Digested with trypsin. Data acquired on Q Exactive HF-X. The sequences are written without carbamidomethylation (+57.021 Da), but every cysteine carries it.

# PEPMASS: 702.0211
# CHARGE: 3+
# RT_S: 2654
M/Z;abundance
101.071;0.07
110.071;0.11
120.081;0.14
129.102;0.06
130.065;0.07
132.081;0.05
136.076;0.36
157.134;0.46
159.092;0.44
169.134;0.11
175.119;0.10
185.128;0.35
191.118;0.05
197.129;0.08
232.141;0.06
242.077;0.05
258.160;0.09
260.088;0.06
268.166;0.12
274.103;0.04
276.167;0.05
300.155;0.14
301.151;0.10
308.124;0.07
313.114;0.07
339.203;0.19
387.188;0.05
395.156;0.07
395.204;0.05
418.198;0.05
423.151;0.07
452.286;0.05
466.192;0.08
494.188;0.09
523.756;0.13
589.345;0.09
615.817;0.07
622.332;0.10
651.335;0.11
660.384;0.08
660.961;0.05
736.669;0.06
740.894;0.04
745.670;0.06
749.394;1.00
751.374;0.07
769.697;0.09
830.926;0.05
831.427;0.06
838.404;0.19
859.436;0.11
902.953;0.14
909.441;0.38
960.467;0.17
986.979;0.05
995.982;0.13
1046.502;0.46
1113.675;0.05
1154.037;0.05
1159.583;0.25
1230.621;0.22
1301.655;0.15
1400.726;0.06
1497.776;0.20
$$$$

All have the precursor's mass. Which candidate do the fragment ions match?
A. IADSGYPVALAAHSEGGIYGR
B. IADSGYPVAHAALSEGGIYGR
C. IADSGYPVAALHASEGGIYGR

Answer: C (IADSGYPVAALHASEGGIYGR). Number of matched b and y ions: 23 for A, 21 for B and 25 for C.

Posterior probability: 0.99
Matched peaks: 175.119 y1, 232.141 y2, 395.204 y3, 622.332 y6, 751.374 y7, 838.404 y8, 909.441 y9, 1046.502 y10, 523.756 y10²⁺, 1159.583 y11, 1230.621 y12, 615.817 y12²⁺, 1301.655 y13, 651.335 y13²⁺, 1400.726 y14, 1497.776 y15, 749.394 y15²⁺, 830.926 y16²⁺, 859.436 y17²⁺, 902.953 y18²⁺, 960.467 y19²⁺, 995.982 y20²⁺, 185.128 b2, 300.155 b3, 387.188 b4, 986.979 y20-H2O²⁺, 157.134 a2, 169.134 internal-PV-CO, 197.129 internal-PV, 242.077 internal-DSG-H2O, 260.088 internal-DSG, 268.166 internal-PVA, 274.103 internal-ADS, 308.124 internal-SGY, 339.203 internal-PVAA, 423.151 internal-DSGY, 452.286 internal-PVAAL, 589.345 internal-PVAALH, 110.071 immonium H, 136.076 immonium Y, 831.427 y16²⁺ 13C